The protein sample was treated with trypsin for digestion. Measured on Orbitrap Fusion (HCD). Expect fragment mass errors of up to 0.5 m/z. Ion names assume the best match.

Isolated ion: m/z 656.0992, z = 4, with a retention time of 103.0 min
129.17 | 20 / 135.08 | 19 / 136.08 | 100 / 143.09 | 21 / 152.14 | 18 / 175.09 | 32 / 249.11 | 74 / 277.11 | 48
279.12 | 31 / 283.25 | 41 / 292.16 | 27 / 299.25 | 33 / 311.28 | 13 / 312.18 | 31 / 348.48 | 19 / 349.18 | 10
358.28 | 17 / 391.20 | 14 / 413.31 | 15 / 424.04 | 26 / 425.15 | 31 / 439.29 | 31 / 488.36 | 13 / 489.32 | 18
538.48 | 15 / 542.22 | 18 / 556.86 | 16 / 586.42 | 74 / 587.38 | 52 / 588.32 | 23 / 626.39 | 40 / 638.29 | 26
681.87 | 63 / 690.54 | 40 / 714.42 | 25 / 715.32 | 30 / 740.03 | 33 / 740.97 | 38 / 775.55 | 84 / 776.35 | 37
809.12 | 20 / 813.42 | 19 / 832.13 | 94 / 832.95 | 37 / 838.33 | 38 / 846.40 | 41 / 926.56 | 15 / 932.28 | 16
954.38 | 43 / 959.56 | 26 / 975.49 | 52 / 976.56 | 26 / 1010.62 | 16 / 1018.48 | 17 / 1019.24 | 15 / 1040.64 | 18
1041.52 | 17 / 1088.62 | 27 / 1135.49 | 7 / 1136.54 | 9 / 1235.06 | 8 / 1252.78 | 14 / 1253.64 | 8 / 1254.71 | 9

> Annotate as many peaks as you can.
175.09 y1 +R | 312.18 y2 +H | 425.15 y3 +I | 838.33 y7 | 975.49 y8 +H | 488.36 y8 2+ | 1088.62 y9 +L | 626.39 y10 2+ +Y | 690.54 y11 2+ +Q | 740.03 y12 2+ +V | 775.55 y13 2+ +A | 832.13 y14 2+ +L | 954.38 y16 2+ +ML | 1018.48 y17 2+ +Q | 1254.71 y20 2+ +YFY | 277.11 b2 +LY | 715.32 b5 +FYQ | 358.28 b5 2+ | 846.40 b6 +M | 959.56 b7 +L | 249.11 a2 | 136.08 imm. Y | 976.56 y8 M+1

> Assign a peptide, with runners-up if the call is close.
1. LYFYQMLLAVQYLHENGIIHR, high, 99%

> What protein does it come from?
Serine/threonine-protein kinase Chk2 (CHEK2, O96017), residues 326 to 346.

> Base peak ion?
The peak at m/z 136.08 belongs to imm. Y, i.e. the immonium ion of tyrosine.

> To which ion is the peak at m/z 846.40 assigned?
The peak at m/z 846.40 belongs to b6, i.e. the first 6 residues (LYFYQM), charge 1+.

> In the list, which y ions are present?
y1, y2, y3, y7, y8, y9, y10, y11, y12, y13, y14, y16, y17 and y20.